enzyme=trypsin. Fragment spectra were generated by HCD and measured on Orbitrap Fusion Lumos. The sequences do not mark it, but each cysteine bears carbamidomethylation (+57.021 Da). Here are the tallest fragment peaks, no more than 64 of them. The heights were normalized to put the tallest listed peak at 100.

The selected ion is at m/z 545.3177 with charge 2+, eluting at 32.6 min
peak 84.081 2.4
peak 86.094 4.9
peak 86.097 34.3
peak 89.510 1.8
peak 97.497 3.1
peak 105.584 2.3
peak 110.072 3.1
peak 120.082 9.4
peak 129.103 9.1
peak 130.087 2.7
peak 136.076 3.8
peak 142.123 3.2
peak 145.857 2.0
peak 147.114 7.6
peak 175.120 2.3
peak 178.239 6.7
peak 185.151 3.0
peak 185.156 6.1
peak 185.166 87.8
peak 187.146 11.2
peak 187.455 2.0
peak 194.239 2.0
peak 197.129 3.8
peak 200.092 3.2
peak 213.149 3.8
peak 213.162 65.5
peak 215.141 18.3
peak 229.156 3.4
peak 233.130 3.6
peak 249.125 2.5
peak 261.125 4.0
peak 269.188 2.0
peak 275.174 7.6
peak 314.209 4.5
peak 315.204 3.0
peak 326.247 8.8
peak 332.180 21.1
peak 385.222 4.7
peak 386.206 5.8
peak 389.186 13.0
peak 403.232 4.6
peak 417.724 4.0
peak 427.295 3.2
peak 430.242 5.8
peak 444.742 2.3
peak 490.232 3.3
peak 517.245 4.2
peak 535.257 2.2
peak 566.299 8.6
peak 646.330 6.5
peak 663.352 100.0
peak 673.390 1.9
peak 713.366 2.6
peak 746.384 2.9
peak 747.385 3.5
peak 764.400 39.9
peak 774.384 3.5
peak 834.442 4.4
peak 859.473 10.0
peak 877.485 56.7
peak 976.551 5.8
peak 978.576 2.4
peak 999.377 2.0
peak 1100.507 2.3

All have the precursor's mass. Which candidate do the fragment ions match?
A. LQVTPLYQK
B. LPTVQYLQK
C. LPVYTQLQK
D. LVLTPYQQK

Option D: LVLTPYQQK.

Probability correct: 99%
What each peak is:
  663.352 y5
  185.166 a2
  213.162 b2
  877.485 y7
  764.400 y6
  86.097 L/I immonium
  332.180 y5^2
  215.141 int. LT
  389.186 int. PYQ
  187.146 int. LT-CO
  859.473 y7-H2O
  129.103 y1-H2O
  326.247 b3
  566.299 y4
  275.174 y2
  147.114 y1
  646.330 y5-NH3
  976.551 y8
  386.206 y3-NH3
  430.242 y7-H2O^2
  385.222 y3-H2O
  403.232 y3
  314.209 int. VLT
  517.245 int. PYQQ
  261.125 int. PY
  197.129 int. LT-H2O
  136.076 Y immonium
  233.130 int. PY-CO
  490.232 int. TPYQ
  427.295 b4
  746.384 y6-H2O
  130.087 y1-NH3
  84.081 K-NH3 immonium